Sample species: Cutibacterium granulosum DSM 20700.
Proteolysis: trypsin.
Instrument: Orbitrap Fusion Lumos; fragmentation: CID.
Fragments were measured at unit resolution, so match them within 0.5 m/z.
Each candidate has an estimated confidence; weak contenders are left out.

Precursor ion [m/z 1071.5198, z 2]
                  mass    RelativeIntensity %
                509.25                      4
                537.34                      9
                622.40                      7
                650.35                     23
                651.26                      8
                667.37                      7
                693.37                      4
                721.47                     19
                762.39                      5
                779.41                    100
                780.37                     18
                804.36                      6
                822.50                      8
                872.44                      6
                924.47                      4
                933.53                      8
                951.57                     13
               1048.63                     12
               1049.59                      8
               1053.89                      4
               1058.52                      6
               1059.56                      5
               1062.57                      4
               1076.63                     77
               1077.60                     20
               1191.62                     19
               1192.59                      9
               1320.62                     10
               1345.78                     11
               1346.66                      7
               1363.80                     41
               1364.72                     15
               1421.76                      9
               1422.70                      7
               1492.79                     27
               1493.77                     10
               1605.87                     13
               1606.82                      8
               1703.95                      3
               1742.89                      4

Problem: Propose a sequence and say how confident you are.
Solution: AAAWHLATEDPTVPNETYR (confidence 99%)

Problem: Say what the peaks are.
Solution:
mz,ion
509.25,a5
537.34,b5
622.40,a6
650.35,b6
651.26,b6 iso1
693.37,a7
721.47,b7
762.39,y6-NH3
779.41,y6
780.37,y6 iso1
804.36,b8-H2O
822.50,b8
933.53,b9-H2O
951.57,b9
1048.63,b10-H2O
1058.52,y9-H2O
1062.57,p-H2O^2
1076.63,y9
1077.60,y9 iso1
1191.62,y10
1192.59,y10 iso1
1320.62,y11
1345.78,b13-H2O
1346.66,b13-H2O iso1
1363.80,b13
1364.72,b13 iso1
1421.76,y12
1422.70,y12 iso1
1492.79,y13
1493.77,y13 iso1
1605.87,y14
1606.82,y14 iso1
1703.95,b16
1742.89,y15

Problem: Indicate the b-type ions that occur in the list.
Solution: b5, b6, b7, b8, b9, b13 and b16.

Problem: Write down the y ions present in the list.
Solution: y6, y9, y10, y11, y12, y13, y14 and y15.

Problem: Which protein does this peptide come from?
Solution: Aminopeptidase N (L860_02680, A0A9X5R413), residues 744 to 762 (other genes whose proteins hold it: 1).

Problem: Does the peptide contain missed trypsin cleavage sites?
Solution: There are none.